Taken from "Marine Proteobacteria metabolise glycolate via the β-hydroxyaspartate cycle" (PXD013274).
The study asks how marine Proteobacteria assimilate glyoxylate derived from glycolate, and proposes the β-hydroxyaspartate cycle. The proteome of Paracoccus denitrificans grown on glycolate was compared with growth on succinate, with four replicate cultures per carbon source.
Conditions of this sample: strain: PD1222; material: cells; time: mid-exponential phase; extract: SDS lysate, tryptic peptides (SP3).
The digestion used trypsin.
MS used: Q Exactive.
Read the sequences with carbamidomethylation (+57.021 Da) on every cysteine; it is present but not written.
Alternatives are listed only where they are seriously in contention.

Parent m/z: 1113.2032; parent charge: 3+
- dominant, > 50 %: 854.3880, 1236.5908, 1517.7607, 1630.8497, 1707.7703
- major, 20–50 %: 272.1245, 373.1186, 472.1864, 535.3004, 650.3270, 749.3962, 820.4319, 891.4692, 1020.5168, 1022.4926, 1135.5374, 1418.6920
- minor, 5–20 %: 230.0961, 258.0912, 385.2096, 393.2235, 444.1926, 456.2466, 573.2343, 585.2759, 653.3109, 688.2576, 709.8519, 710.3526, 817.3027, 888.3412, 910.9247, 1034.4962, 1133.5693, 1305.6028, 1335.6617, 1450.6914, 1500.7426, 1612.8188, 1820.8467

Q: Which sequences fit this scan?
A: EAALAETAAGHPDALVLPCDVTDEAAVDAAFAR
Probability: 98%

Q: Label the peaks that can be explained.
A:
393.2235	y3+ +FAR
535.3004	y5+ +AA
650.3270	y6+ +D
749.3962	y7+ +V
820.4319	y8+ +A
891.4692	y9+ +A
1020.5168	y10+ +E
1135.5374	y11+ +D
1236.5908	y12+ +T
1335.6617	y13+ +V
1450.6914	y14+ +D
1707.7703	y16+ +PC
854.3880	y16++
1820.8467	y17+ +L
910.9247	y17++
272.1245	b3+ +EAA
385.2096	b4+ +L
456.2466	b5+ +A
1022.4926	b11+
1305.6028	b14+ +PDA
653.3109	b14++
1418.6920	b15+ +L
709.8519	b15++
1517.7607	b16+ +V
1630.8497	b17+ +L
230.0961	internal PC-CO
258.0912	internal PC
373.1186	internal PCD
472.1864	internal PCDV
573.2343	internal PCDVT
688.2576	internal PCDVTD
710.3526	b15++ 13C

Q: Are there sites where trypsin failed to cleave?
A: No.

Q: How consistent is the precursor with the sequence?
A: A theoretical m/z of 1113.2050 puts the error at -1.6 ppm.

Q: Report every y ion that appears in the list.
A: y3, y5, y6, y7, y8, y9, y10, y11, y12, y13, y14, y16 and y17.

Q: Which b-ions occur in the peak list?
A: b3, b4, b5, b11, b14, b15, b16 and b17.